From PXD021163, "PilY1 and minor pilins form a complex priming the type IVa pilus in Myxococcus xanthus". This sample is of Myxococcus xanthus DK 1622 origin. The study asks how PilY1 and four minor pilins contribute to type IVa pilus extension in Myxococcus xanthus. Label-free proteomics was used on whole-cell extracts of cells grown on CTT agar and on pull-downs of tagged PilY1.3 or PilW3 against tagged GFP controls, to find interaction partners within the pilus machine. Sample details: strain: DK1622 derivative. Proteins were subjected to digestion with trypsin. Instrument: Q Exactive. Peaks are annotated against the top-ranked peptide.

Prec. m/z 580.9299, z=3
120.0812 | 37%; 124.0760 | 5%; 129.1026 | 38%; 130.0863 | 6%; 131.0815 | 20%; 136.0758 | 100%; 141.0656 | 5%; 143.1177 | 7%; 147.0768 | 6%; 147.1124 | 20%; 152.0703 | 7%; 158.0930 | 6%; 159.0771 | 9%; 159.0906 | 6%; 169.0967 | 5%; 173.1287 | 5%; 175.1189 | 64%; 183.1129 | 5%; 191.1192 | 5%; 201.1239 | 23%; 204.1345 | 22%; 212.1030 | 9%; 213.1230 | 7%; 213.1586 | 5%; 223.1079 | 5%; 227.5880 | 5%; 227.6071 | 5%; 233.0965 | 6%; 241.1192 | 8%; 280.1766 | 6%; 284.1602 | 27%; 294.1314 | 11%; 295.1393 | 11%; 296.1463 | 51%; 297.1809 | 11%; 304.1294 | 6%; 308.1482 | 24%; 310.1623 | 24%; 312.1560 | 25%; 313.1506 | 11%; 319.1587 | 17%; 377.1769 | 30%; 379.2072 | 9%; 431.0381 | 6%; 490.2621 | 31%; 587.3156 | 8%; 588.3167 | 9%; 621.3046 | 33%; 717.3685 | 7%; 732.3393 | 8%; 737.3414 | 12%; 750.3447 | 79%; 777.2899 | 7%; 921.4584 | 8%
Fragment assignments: y1 at 175.1189, y3 at 377.1769, y4 at 490.2621, y5 at 621.3046, y6 at 750.3447, b2 at 159.0771, y1-NH3 at 158.0930, y6-H2O at 732.3393, b2-H2O at 141.0656, b3-H2O at 304.1294, a2 at 131.0815, int. LS-CO at 173.1287, int. LS-H2O at 183.1129, int. LS at 201.1239, int. PN at 212.1030, int. PNT-H2O at 295.1393, int. PNT at 313.1506, imm(Y) at 136.0758
Shortlist:
* GTYEDPNTIEMLSDR, 0.99
Molecular formula: C72H113N19O29S; Precursor mass error: +0.4 ppm; Explained intensity: 49%; Bonds covered: 6 of 14; Protein match: Penicillin-binding protein activator LpoB (MXAN_5684, Q1D0K1); Location: 28-42; Species: Myxococcus xanthus; Neutral mass: 1739.768 Da